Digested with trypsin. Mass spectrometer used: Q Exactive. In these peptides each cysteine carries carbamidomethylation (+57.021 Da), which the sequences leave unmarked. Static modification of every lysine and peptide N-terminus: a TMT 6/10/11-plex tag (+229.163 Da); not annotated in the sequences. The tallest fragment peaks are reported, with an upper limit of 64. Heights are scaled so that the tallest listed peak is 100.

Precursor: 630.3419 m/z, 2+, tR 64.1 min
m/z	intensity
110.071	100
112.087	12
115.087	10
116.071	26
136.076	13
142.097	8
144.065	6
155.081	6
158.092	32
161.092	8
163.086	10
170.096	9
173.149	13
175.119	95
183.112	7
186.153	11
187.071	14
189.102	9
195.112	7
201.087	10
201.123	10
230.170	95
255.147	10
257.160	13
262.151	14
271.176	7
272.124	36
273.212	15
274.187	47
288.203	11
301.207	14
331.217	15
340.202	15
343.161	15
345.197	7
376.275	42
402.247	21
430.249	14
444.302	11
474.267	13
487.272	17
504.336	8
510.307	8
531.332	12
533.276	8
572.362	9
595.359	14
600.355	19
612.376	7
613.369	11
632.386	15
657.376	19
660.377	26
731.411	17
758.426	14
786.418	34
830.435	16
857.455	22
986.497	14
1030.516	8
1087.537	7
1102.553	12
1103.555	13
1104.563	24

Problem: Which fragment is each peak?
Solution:
| m/z | ion |
|---|---|
| 175.119 | y1 |
| 230.170 | cleaved tag |
| 274.187 | y2 |
| 786.418 | b6 |
| 158.092 | y1-17 |
| 857.455 | b7 |
| 657.376 | b5 |
| 600.355 | b4 |
| 487.272 | b3 |
| 830.435 | y8 |
| 273.212 | a1 |
| 986.497 | b8 |
| 430.249 | b2 |
| 758.426 | a6 |
| 301.207 | b1 |
| 474.267 | y4 |
| 257.160 | y2-17 |
| 112.087 | imm(R-17) |
| 572.362 | a4 |

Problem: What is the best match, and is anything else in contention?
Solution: AEGLGEAEVR [0.99]

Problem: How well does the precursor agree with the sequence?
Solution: The mass error is -2.2 ppm, as the calculated m/z is 630.3433.